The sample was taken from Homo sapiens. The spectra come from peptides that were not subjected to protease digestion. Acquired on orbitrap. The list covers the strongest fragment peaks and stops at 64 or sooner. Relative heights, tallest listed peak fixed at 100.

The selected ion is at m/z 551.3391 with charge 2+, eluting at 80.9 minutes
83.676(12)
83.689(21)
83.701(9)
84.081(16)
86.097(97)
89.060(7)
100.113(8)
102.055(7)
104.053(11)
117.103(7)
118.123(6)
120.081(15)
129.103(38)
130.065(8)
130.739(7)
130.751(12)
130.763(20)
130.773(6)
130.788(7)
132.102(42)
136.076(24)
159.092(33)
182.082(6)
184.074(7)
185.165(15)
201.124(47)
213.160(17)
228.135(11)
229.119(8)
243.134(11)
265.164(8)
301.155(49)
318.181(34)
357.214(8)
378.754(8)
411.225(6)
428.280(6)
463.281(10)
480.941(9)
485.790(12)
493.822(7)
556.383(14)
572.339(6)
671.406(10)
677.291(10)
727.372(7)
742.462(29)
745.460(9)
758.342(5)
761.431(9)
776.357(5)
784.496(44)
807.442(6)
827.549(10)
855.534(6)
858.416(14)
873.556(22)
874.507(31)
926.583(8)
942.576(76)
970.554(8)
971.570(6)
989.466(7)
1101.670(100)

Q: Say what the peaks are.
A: 132.102 (y1), 318.181 (y2), 745.460 (y6), 873.556 (y7), 493.822 (y8^2+), 229.119 (b2), 357.214 (b3), 572.339 (b5), 671.406 (b6), 784.496 (b7), 485.790 (b8^2+), 428.280 (y7-18^2+), 201.124 (a2), 1101.670 (p), 84.081 (immonium K-17), 86.097 (immonium L/I), 159.092 (immonium W)

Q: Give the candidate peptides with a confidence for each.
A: DLKKSVLWL (prob. 99%)